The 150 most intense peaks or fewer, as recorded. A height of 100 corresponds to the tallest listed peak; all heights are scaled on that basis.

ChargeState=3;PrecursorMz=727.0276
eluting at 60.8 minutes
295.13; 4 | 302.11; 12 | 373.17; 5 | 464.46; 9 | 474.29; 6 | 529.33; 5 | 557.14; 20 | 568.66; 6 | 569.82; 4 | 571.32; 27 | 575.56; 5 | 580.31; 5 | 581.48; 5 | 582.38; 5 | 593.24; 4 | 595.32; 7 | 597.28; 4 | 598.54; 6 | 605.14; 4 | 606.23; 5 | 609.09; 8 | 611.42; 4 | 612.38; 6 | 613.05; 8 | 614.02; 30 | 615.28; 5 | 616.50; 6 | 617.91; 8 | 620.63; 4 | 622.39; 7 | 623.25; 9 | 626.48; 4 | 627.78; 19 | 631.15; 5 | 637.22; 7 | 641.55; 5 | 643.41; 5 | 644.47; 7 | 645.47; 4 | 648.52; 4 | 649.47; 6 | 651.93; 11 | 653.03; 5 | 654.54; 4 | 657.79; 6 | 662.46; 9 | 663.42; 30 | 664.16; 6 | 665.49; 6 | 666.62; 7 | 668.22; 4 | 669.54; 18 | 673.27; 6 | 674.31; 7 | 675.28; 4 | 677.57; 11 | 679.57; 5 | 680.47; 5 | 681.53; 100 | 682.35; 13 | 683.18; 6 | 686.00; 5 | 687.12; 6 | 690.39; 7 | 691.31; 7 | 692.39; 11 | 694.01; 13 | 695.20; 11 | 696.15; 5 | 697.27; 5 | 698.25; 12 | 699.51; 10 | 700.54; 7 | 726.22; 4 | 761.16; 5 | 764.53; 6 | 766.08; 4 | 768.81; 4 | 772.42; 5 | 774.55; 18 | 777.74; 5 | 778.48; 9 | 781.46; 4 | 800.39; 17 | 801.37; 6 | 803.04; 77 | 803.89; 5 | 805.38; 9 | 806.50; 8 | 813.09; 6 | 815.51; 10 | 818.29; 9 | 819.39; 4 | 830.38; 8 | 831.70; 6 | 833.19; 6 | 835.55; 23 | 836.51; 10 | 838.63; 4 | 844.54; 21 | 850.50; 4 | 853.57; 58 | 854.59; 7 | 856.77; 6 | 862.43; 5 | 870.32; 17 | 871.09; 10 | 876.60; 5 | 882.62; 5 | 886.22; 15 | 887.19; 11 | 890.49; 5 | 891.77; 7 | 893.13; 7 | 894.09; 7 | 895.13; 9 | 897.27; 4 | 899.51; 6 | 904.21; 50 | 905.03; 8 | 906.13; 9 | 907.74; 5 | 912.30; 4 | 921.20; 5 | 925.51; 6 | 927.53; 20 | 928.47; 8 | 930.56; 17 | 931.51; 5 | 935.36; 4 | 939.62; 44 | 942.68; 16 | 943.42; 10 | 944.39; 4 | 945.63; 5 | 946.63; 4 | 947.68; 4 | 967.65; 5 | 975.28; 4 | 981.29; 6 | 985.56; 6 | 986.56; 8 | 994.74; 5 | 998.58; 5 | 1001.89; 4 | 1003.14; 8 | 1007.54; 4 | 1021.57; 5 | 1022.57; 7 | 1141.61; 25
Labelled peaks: 830.38 (y7) | 927.53 (y8) | 464.46 (y8^2) | 998.58 (y9) | 681.53 (y12^2) | 774.55 (y14^2) | 803.04 (y15^2) | 853.57 (y16^2) | 904.21 (y17^2) | 939.62 (y18^2) | 669.54 (y19^3) | 302.11 (b2) | 373.17 (b3) | 474.29 (b4) | 818.29 (b8) | 557.14 (b5-H2O) | 800.39 (b8-H2O) | 942.68 (b18-H2O^2) | 819.39 (b8 isotope) | 928.47 (y8 isotope)
Rank 1: [Acetyl]-MQATTGSVPEHAPPIWGVMK 0.99
Mods: acetylation on the N-terminus; Calculated monoisotopic mass: 2178.0602 Da; Matched intensity: 34%; Backbone bonds with an ion: 10 of 19; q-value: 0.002; Measured neutral mass: 2178.061 Da

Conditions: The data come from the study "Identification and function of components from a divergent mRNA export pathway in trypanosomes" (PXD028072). The origin of the sample is Trypanosoma cruzi Dm28c. Sample details: strain: Dm28c; genotype: wild type. The proteins had been digested by trypsin. The spectra were recorded on LTQ Orbitrap XL ETD. Expect fragment mass errors of up to 0.5 m/z.